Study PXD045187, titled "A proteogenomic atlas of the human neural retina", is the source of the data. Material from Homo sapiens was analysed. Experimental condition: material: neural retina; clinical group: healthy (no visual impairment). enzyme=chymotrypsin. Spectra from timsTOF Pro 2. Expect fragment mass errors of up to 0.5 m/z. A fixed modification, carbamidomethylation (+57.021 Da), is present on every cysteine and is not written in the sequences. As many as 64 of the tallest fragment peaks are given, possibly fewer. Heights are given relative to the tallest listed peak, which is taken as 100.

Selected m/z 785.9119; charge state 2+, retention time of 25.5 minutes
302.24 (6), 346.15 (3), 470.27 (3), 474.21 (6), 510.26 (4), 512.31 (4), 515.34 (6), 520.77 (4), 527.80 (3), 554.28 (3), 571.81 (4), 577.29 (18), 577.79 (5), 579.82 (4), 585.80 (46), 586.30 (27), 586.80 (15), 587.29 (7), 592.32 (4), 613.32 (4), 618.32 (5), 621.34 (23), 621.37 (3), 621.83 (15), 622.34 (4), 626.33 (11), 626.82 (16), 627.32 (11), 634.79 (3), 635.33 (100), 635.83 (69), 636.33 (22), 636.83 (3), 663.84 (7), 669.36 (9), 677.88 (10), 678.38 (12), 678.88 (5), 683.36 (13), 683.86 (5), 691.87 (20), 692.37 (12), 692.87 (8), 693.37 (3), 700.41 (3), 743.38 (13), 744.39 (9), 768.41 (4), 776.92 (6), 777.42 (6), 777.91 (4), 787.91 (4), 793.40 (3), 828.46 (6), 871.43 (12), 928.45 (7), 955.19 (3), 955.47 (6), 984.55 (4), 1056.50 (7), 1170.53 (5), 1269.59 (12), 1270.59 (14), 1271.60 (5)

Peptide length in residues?
Residues: 14.

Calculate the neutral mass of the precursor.
Neutral mass: 1569.809 Da; formula: (m/z − 1.00728) × 2.

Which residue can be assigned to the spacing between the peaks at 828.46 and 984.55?
Delta = 156.09; match: arginine (R) (residue mass 156.10).

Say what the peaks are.
* 302.24 = y(3)+
* 515.34 = y(5)+
* 700.41 = y(7)+
* 828.46 = y(8)+
* 984.55 = y(9)+
* 613.32 = y(11)++
* 677.88 = y(12)++
* 346.15 = b(3)+
* 474.21 = b(4)+
* 743.38 = b(6)+
* 871.43 = b(7)+
* 928.45 = b(8)+
* 1056.50 = b(9)+
* 1170.53 = b(10)+
* 585.80 = b(10)++
* 1269.59 = b(11)+
* 635.33 = b(11)++
* 691.87 = b(12)++
* 626.33 = y(6)-NH3+ or b(11)-H2O++
* 776.92 = precursor-H2O++

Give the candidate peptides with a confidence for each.
SEEQLRQGQNVIGL (prob. 99%)

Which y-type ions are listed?
y3, y5, y7, y8, y9, y11 and y12.